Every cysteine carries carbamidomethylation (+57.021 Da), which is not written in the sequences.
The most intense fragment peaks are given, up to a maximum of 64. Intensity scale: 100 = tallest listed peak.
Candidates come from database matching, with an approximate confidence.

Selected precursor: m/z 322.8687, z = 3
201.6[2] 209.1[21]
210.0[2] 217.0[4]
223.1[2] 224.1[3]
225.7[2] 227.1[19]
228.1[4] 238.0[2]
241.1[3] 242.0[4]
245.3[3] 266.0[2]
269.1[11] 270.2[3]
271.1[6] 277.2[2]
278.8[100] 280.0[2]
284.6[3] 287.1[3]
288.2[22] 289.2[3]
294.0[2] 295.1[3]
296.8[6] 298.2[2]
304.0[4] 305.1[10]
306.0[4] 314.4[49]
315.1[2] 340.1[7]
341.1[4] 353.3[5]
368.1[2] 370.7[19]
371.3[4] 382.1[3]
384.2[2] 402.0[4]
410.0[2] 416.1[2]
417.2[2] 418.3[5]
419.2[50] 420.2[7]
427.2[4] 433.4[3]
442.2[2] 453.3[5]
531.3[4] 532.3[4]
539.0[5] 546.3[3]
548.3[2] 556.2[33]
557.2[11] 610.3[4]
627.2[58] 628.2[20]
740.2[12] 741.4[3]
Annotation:
| m/z | ion |
|---|---|
| 209.1 | b2-H2O |
| 227.1 | b2 |
| 271.1 | y2-NH3 |
| 278.8 | y4^2+ |
| 288.2 | y2 |
| 314.4 | y5^2+ |
| 370.7 | y6^2+ |
| 419.2 | y3 |
| 420.2 | y3 M+1 |
| 427.2 | y7^2+ |
| 548.3 | b5 |
| 556.2 | y4 |
| 557.2 | y4 M+1 |
| 627.2 | y5 |
| 628.2 | y5 M+1 |
| 740.2 | y6 |
| 741.4 | y6 M+1 |
First choice: LLLAHMLR (99%)
PTMs: none; Chemical formula: C44H79N13O9S; Calculated monoisotopic mass: 965.5844 Da; Precursor mass error: -0.2 ppm; Intensity explained: 73%; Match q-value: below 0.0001; Observed mass: 965.584 Da; Order taken from the database: L7-R8

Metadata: The sample derives from Bacillus subtilis subsp. subtilis NCIB 3610 = ATCC 6051 = DSM 10. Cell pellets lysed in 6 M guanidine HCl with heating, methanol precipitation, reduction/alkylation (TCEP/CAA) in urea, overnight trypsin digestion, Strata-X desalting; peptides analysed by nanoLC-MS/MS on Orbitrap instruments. The sample: strain: NCIB 3610; material: pellicle biofilm cells; time: 32 h. Enzyme: trypsin. Precursor fragmentation: HCD. The fragment scans are low resolution (about ±0.5 m/z).